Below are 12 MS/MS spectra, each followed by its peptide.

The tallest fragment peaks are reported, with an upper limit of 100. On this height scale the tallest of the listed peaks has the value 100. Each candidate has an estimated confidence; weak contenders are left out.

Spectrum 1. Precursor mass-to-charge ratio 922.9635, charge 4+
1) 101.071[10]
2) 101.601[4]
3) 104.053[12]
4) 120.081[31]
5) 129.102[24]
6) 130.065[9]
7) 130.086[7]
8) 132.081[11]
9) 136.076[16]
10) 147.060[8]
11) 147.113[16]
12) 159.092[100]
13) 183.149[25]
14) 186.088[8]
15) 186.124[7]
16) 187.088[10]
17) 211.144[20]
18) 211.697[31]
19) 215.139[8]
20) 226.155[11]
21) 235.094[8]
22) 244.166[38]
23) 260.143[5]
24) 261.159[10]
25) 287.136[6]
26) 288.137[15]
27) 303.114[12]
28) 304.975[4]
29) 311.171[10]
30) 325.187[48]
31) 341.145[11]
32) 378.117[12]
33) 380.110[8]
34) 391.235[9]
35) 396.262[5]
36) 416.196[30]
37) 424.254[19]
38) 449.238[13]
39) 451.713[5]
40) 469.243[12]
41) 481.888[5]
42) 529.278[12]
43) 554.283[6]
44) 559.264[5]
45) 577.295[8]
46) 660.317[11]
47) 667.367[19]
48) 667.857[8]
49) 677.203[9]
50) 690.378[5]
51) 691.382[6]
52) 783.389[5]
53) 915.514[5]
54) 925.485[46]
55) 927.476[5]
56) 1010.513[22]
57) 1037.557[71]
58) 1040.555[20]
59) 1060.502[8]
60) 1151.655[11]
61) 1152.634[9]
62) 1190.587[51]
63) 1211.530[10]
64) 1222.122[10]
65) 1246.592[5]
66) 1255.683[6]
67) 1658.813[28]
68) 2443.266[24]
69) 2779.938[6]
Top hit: IC[+71.0371]QLMTGQGGWPLNVFITPDQKPFYAGTYFPK (0.90)
Source protein: Uncharacterized protein YyaL (yyaL, P37512)
Peak assignments: 147.113 [y1 +K], 244.166 [y2 +P], 391.235 [y3 +F], 1190.587 [y10], 1658.813 [y14], 1010.513 [y17²⁺ +FIT], 2443.266 [y21], 1222.122 [y21²⁺], 288.137 [b2 +IC[+71.0371]], 416.196 [b3 +Q], 529.278 [b4 +L], 660.317 [b5 +M], 1060.502 [b10], 129.102 [y1-H2O], 130.086 [y1-NH3], 226.155 [y2-H2O], 260.143 [a2], 183.149 [int PL-CO], 186.088 [int GQ], 211.144 [int PL], 215.139 [int IT], 261.159 [int FI], 287.136 [int TGQ], 303.114 [int C[+71.0371]Q], 325.187 [int PLN], 341.145 [int PDQ], 424.254 [int PLNV], 469.243 [int PDQK], 101.071 [Imm-Q], 104.053 [Imm-M], 120.081 [Imm-F], 136.076 [Imm-Y], 159.092 [Imm-W]

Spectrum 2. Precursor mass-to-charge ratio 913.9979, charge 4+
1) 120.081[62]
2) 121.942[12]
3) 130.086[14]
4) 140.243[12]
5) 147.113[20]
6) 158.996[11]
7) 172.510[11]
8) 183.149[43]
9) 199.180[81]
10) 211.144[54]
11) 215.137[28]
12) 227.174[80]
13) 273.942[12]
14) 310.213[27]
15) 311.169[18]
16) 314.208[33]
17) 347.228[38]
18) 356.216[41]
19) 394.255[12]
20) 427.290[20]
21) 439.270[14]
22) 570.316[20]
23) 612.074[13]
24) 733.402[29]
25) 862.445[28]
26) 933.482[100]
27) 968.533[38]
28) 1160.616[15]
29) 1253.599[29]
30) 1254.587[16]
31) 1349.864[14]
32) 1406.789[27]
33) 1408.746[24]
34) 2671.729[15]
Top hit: LLEVDLDAVKPNVPSLMTPIVFTNLAEGETVSIK (0.90)
Chemical formula: C165H274N38O52S
Matched intensity: 78%
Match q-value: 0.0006
Source protein: PTS system glucose-specific EIICBA component (ptsG, P20166)
Peak assignments: 147.113 [y1 +K], 347.228 [y3 +SI], 733.402 [y7], 862.445 [y8 +E], 933.482 [y9 +A], 1160.616 [y11 +NL], 1408.746 [y13 +FT], 227.174 [b2 +LL], 356.216 [b3 +E], 570.316 [b5 +VD], 968.533 [b9], 1406.789 [b13], 130.086 [y1-NH3], 215.137 [y4-NH3²⁺], 199.180 [a2], 183.149 [int PI-CO], 211.144 [int PI], 310.213 [int PIV], 311.169 [int PNV], 120.081 [Imm-F]

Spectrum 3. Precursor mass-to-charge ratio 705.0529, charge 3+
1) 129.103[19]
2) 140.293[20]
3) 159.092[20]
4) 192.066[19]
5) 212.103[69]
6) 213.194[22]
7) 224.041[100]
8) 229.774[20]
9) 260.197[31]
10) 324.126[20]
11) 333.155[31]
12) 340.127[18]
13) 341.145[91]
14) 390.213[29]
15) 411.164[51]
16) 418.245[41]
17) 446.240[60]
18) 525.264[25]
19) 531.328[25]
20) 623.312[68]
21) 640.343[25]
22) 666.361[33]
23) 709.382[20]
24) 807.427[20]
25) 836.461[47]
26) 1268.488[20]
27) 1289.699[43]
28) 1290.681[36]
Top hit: QNNALVIAPNELAVYLGWK (0.90)
Chemical formula: C98H153N25O27
Matched intensity: 48%
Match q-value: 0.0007
Source protein: UPF0173 metal-dependent hydrolase YtkL (ytkL, Q795U4)
Peak assignments: 390.213 [y3 +GWK], 666.361 [y5 +YL], 836.461 [y7 +AV], 1289.699 [y11], 640.343 [b6], 129.103 [y1-H2O], 340.127 [b3-NH3], 411.164 [b4-NH3], 623.312 [b6-NH3], 807.427 [b8-NH3], 341.145 [int PNE], 525.264 [int PNELA], 159.092 [Imm-W]

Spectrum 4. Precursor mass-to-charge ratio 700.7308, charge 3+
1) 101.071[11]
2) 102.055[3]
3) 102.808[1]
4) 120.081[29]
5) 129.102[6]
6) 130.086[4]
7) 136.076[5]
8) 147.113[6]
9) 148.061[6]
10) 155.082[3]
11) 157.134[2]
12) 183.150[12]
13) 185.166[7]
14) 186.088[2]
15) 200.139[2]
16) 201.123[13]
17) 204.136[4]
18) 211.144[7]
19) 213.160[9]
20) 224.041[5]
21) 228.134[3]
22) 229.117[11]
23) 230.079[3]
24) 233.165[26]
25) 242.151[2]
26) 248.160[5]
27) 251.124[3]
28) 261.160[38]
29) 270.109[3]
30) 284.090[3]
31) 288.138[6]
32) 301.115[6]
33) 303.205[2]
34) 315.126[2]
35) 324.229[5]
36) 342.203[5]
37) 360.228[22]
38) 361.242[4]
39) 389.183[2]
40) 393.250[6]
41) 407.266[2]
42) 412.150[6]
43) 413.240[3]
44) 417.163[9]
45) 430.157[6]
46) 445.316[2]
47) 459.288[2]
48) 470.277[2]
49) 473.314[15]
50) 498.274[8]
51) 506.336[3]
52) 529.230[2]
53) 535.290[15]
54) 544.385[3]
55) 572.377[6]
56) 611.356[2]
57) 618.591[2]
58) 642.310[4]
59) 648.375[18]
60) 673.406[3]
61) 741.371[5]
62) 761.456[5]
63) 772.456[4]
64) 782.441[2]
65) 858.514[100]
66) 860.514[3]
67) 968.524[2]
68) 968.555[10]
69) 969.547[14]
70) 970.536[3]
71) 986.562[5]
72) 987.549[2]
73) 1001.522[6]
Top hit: FLVLVEANDIQPIIC[+71.0371]ITK (0.90)
Source protein: Small ribosomal subunit biogenesis GTPase RsgA (rsgA, O34530)
Peak assignments: 147.113 [y1 +K], 248.160 [y2 +T], 361.242 [y3 +I], 535.290 [y4 +C[+71.0371]], 648.375 [y5 +I], 761.456 [y6 +I], 858.514 [y7 +P], 986.562 [y8 +Q], 261.160 [b2 +FL], 360.228 [b3 +V], 473.314 [b4 +L], 572.377 [b5 +V], 772.456 [b7 +EA], 1001.522 [b9 +ND], 129.102 [y1-H2O], 130.086 [y1-NH3], 968.555 [y8-H2O], 969.547 [y8-NH3], 233.165 [a2], 445.316 [a4], 544.385 [a5], 183.150 [int PI-CO], 185.166 [int LV-CO], 186.088 [int AN], 201.123 [int VE-CO], 211.144 [int PI], 213.160 [int LV], 229.117 [int VE], 230.079 [int ND], 242.151 [int IQ], 288.138 [int IC[+71.0371]], 301.115 [int AND], 324.229 [int PII], 342.203 [int LVE], 389.183 [int C[+71.0371]IT], 413.240 [int LVEA], 430.157 [int EAND], 498.274 [int PIIC[+71.0371]], 611.356 [int PIIC[+71.0371]I], 101.071 [Imm-Q], 102.055 [Imm-E], 120.081 [Imm-F]

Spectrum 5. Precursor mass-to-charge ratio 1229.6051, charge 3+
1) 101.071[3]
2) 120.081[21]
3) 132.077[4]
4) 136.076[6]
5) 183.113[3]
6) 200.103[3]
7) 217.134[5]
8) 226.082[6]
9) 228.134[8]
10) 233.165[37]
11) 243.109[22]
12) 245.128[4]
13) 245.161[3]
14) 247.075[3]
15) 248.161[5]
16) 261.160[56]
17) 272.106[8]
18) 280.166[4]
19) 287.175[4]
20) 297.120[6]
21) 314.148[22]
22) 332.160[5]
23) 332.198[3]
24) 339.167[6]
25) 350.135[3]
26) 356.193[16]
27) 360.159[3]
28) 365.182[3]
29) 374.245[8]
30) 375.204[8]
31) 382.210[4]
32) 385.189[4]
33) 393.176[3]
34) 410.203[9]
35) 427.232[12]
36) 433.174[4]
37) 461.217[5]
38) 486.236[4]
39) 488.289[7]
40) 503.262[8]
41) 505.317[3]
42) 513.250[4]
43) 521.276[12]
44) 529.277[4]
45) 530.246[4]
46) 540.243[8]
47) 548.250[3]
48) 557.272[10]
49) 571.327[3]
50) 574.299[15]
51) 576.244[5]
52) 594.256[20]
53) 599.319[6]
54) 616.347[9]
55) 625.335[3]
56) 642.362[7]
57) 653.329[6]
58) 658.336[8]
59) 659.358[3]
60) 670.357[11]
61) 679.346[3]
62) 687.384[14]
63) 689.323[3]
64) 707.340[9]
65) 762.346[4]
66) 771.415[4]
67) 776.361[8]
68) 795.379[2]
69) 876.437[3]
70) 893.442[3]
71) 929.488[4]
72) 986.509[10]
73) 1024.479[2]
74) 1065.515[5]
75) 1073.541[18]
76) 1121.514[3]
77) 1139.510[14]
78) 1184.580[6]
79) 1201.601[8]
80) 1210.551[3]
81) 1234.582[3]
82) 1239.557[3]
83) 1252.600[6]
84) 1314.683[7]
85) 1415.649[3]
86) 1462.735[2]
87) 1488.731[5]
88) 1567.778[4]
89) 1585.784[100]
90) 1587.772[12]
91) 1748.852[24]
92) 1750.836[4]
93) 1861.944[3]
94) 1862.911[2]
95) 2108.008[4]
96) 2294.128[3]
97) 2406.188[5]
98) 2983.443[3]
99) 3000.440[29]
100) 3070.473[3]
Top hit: IFLNQAPFSFDLSVMDLYPC[+71.0371]LQSGGTLHC[+71.0371]VTK (0.90)
Source protein: D-alanine--D-alanyl carrier protein ligase (dltA, P39581)
Peak assignments: 248.161 [y2 +TK], 521.276 [y4 +C[+71.0371]V], 658.336 [y5 +H], 771.415 [y6 +L], 929.488 [y8 +GT], 986.509 [y9 +G], 1073.541 [y10 +S], 1201.601 [y11 +Q], 1314.683 [y12 +L], 1488.731 [y13 +C[+71.0371]], 1585.784 [y14 +P], 1748.852 [y15 +Y], 1861.944 [y16 +L], 2108.008 [y18 +MD], 3000.440 [y26], 261.160 [b2 +IF], 374.245 [b3 +L], 488.289 [b4 +N], 616.347 [b5 +Q], 687.384 [b6 +A], 503.262 [y4-H2O], 1184.580 [y11-NH3], 1567.778 [y14-H2O], 1252.600 [y22-H2O²⁺], 599.319 [b5-NH3], 670.357 [b6-NH3], 1462.735 [b13-H2O], 233.165 [a2], 200.103 [int QA], 217.134 [int PF-CO], 228.134 [int LN], 243.109 [int NQ], 245.128 [int PF], 247.075 [int MD], 272.106 [int PC[+71.0371]], 314.148 [int NQA], 332.160 [int PFS], 350.135 [int SFD], 356.193 [int LNQ], 360.159 [int MDL], 375.204 [int FLN], 385.189 [int PC[+71.0371]L], 427.232 [int LNQA], 433.174 [int SVMD], 513.250 [int PC[+71.0371]LQ], 548.250 [int LYPC[+71.0371]], 594.256 [int PFSFD], 707.340 [int PFSFDL], 101.071 [Imm-Q], 120.081 [Imm-F], 136.076 [Imm-Y]

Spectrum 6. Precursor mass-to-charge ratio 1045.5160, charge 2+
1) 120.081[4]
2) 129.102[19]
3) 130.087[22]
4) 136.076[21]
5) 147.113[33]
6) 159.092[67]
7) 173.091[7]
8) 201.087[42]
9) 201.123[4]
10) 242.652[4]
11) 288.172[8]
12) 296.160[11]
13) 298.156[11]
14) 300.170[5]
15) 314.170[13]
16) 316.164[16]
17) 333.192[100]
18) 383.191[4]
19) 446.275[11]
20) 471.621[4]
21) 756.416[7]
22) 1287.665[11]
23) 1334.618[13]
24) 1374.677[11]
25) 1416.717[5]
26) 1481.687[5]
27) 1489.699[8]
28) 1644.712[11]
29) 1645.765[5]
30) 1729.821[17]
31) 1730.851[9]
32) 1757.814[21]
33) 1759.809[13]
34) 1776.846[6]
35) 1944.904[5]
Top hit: EAISSIDSPYRDFYIWK (0.99)
Chemical formula: C98H140N22O29
Matched intensity: 86%
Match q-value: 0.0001
Source protein: Trehalose-6-phosphate hydrolase (treA, P39795)
Peak assignments: 147.113 [y1 +K], 333.192 [y2 +W], 446.275 [y3 +I], 756.416 [y5 +FY], 1287.665 [y9], 1374.677 [y10 +S], 1489.699 [y11 +D], 1776.846 [y14 +SSI], 201.087 [b2 +EA], 314.170 [b3 +I], 1334.618 [b12], 1481.687 [b13 +F], 1757.814 [b15 +YI], 129.102 [y1-H2O], 130.087 [y1-NH3], 316.164 [y2-NH3], 1759.809 [y14-NH3], 296.160 [b3-H2O], 383.191 [b4-H2O], 173.091 [a2], 201.123 [int IS], 300.170 [int IW], 120.081 [Imm-F], 136.076 [Imm-Y], 159.092 [Imm-W]

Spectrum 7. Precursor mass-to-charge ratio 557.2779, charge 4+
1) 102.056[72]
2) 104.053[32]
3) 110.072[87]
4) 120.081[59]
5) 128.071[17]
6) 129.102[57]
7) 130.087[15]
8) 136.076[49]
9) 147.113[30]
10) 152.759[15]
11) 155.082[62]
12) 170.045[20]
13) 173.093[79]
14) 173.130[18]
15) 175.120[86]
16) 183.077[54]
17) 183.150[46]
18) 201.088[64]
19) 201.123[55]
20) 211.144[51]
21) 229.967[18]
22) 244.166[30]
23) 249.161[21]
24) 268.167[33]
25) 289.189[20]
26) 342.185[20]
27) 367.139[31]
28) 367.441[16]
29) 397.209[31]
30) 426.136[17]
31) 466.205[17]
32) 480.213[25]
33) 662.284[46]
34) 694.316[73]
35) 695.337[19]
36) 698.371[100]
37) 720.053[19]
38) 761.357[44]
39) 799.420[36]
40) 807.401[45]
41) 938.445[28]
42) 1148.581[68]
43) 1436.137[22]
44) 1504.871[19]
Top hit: EALDNHVIGEPLMIHC[+71.0371]AHR (0.90)
Source protein: Inositol 2-dehydrogenase/D-chiro-inositol 3-dehydrogenase (iolG, P26935)
Peak assignments: 175.120 [y1 +R], 694.316 [y5], 807.401 [y6 +I], 938.445 [y7 +M], 1148.581 [y9 +PL], 201.088 [b2 +EA], 183.077 [b2-H2O], 662.284 [b6-H2O], 761.357 [b7-H2O], 102.056 [a1], 173.093 [a2], 183.150 [int PL-CO], 211.144 [int PL], 342.185 [int PLM], 367.139 [int DNH], 397.209 [int IGEP], 466.205 [int DNHV], 104.053 [Imm-M], 110.072 [Imm-H]

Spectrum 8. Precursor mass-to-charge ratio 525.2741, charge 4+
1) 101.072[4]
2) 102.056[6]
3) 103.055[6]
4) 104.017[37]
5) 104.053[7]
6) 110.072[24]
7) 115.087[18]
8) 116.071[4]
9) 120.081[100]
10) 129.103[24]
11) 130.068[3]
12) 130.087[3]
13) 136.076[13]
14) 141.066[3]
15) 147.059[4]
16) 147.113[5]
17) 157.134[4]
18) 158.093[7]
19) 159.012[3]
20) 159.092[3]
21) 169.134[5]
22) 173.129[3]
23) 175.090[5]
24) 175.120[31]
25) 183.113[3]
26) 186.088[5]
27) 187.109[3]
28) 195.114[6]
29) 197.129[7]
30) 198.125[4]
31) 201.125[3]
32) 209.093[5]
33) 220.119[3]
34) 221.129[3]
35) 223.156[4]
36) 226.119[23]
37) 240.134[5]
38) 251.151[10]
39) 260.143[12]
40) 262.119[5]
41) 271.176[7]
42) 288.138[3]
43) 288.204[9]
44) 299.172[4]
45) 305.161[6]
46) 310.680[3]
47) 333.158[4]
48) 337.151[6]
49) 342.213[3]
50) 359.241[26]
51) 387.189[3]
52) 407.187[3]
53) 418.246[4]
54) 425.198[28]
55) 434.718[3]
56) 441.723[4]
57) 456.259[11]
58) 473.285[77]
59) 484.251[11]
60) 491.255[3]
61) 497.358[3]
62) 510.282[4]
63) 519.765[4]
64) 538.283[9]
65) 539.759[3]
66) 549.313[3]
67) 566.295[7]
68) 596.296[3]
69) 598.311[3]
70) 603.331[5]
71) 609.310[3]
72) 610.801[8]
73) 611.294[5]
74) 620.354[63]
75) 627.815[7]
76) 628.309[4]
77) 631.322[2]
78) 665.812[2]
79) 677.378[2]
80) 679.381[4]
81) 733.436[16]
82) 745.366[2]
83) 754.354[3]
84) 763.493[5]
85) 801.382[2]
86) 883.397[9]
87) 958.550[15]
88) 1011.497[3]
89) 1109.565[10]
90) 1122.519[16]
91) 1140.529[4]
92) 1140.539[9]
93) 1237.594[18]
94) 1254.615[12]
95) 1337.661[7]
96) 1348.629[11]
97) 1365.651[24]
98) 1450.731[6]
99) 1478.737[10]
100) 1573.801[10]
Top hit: C[+71.0371]IHLSEEKEPQIFNAIR (0.90)
Source protein: Phosphoenolpyruvate carboxykinase (ATP) (pckA, P54418)
Peak assignments: 175.120 [y1 +R], 288.204 [y2 +I], 359.241 [y3 +A], 473.285 [y4 +N], 620.354 [y5 +F], 310.680 [y5²⁺], 733.436 [y6 +I], 958.550 [y8 +PQ], 288.138 [b2 +C[+71.0371]I], 425.198 [b3 +H], 538.283 [b4 +L], 754.354 [b6 +SE], 883.397 [b7 +E], 1011.497 [b8 +K], 1140.539 [b9 +E], 1237.594 [b10 +P], 1365.651 [b11 +Q], 1478.737 [b12 +I], 158.093 [y1-NH3], 271.176 [y2-NH3], 342.213 [y3-NH3], 456.259 [y4-NH3], 603.331 [y5-NH3], 407.187 [b3-H2O], 1122.519 [b9-H2O], 1348.629 [b11-NH3], 147.059 [a1], 260.143 [a2], 1337.661 [a11], 1450.731 [a12], 173.129 [int LS-CO], 183.113 [int LS-H2O], 186.088 [int NA], 198.125 [int PQ-CO], 201.125 [int LS], 223.156 [int IH-CO], 226.119 [int PQ], 251.151 [int IH], 262.119 [int FN], 299.172 [int NAI], 333.158 [int FNA], 387.189 [int EEK], 101.072 [Imm-Q], 102.056 [Imm-E], 110.072 [Imm-H], 120.081 [Imm-F]

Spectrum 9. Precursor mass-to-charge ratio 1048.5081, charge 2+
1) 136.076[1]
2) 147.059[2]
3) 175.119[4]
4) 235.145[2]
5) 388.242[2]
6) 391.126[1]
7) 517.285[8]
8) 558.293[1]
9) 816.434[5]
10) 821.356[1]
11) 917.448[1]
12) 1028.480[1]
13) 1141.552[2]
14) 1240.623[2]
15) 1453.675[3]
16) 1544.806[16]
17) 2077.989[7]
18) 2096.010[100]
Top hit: YVC[+71.0371]DTSVVLNDALDEGRR (0.90)
Source protein: Adenylosuccinate synthetase (purA, P29726)
Peak assignments: 175.119 [y1 +R], 388.242 [y3 +GR], 517.285 [y4 +E], 816.434 [y7 +ALD], 1544.806 [y14], 917.448 [y16²⁺ +C[+71.0371]D], 1028.480 [y9-NH3], 1141.552 [y10-NH3], 1240.623 [y11-NH3], 821.356 [b7-H2O], 235.145 [a2], 2096.010 [precursor], 391.126 [int C[+71.0371]DT], 136.076 [Imm-Y]

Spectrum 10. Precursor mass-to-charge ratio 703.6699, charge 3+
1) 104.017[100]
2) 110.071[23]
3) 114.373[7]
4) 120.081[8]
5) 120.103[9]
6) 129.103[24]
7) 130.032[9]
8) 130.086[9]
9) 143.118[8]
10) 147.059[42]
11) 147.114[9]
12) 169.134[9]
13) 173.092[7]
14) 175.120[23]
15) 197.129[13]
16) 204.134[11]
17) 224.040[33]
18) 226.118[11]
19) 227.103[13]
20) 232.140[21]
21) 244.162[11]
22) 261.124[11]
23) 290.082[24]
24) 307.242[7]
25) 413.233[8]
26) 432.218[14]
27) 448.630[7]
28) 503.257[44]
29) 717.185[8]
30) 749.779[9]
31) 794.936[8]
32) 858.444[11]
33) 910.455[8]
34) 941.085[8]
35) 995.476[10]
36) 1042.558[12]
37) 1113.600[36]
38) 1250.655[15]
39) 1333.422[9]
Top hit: C[+71.0371]DC[+71.0371]GPQLHAALNQIAAEGR (0.90)
Source protein: Riboflavin biosynthesis protein RibBA (ribBA, P17620)
Peak assignments: 175.120 [y1 +R], 232.140 [y2 +G], 432.218 [y4 +AE], 503.257 [y5 +A], 858.444 [y8 +NQI], 1042.558 [y10 +AL], 1113.600 [y11 +A], 1250.655 [y12 +H], 794.936 [y15²⁺ +PQL], 910.455 [y17²⁺ +C[+71.0371]G], 290.082 [b2 +C[+71.0371]D], 147.059 [a1], 226.118 [int PQ], 110.071 [Imm-H]

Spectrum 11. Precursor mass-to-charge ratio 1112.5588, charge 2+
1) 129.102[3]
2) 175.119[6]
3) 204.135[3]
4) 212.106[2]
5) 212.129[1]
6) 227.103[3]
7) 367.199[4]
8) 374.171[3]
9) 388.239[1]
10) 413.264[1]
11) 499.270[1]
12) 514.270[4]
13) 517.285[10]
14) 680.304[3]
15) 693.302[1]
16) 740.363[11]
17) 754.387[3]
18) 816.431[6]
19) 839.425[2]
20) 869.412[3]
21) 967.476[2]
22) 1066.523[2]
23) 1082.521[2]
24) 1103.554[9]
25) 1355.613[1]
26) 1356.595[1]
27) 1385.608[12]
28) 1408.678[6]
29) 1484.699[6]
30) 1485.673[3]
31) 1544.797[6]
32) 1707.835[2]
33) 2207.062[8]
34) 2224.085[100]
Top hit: KYVC[+71.0371]DTSVVLNDALDEGRR (0.90)
Source protein: Adenylosuccinate synthetase (purA, P29726)
Peak assignments: 175.119 [y1 +R], 388.239 [y3 +GR], 517.285 [y4 +E], 816.431 [y7 +ALD], 1544.797 [y14], 680.304 [b5], 1066.523 [b9], 1408.678 [b12 +LND], 740.363 [b13²⁺ +A], 1707.835 [b15 +LD], 499.270 [y4-H2O], 1103.554 [precursor-H2O²⁺]

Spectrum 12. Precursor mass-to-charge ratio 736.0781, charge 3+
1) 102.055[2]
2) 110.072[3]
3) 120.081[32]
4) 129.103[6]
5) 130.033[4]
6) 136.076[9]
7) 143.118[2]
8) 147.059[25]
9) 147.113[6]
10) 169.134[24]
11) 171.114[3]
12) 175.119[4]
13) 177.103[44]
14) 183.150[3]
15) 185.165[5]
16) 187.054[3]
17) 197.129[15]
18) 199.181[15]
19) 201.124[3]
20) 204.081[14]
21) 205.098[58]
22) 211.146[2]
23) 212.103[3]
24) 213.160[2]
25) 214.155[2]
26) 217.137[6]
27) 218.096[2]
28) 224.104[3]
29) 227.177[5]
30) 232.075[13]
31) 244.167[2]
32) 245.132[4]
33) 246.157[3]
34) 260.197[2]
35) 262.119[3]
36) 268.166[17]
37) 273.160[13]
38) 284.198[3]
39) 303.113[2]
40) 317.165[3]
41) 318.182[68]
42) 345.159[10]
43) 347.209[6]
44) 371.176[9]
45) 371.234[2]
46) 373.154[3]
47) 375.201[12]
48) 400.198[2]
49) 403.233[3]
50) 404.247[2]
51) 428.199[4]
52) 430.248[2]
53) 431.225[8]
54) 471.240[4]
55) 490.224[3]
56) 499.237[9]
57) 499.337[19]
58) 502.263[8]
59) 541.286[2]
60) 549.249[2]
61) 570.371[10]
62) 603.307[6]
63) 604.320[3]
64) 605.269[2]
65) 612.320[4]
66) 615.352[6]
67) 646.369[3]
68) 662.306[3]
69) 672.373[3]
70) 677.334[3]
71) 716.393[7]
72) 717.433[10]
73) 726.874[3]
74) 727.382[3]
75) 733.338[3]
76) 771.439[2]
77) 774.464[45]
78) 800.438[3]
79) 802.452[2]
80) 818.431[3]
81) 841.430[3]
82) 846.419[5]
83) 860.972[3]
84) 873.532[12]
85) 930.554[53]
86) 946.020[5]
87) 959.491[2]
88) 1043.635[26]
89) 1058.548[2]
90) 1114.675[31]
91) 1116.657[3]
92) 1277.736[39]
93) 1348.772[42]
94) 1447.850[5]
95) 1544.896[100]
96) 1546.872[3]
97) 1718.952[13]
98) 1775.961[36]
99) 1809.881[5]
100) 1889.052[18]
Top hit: GFIIGC[+71.0371]PVAYALGVGFAPVRK (0.90)
Source protein: Adenine phosphoribosyltransferase (apt, O34443)
Peak assignments: 147.113 [y1 +K], 499.337 [y4 +PVR], 570.371 [y5 +A], 774.464 [y7 +GF], 873.532 [y8 +V], 930.554 [y9 +G], 1043.635 [y10 +L], 1114.675 [y11 +A], 1277.736 [y12 +Y], 1348.772 [y13 +A], 1447.850 [y14 +V], 1544.896 [y15 +P], 1718.952 [y16 +C[+71.0371]], 1775.961 [y17 +G], 1889.052 [y18 +I], 205.098 [b2 +GF], 318.182 [b3 +I], 129.103 [y1-H2O], 177.103 [a2], 143.118 [int IG-CO], 169.134 [int PV-CO], 171.114 [int IG], 197.129 [int PV], 199.181 [int II-CO], 204.081 [int GC[+71.0371]-CO], 227.177 [int II], 232.075 [int GC[+71.0371]], 268.166 [int PVA], 284.198 [int IIG], 345.159 [int IGC[+71.0371]], 371.176 [int C[+71.0371]PV], 375.201 [int VGFA], 428.199 [int GC[+71.0371]PV], 615.352 [int PVAYAL], 120.081 [Imm-F], 136.076 [Imm-Y]

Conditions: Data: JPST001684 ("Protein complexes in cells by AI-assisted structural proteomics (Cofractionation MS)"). The sample is from Bacillus subtilis subsp. subtilis str. 168. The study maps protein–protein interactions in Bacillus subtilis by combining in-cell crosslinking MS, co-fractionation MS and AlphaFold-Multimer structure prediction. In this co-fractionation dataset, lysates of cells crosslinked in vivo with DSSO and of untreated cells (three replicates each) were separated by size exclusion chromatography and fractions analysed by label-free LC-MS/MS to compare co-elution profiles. enzyme=trypsin. For these measurements the instrument was Q Exactive.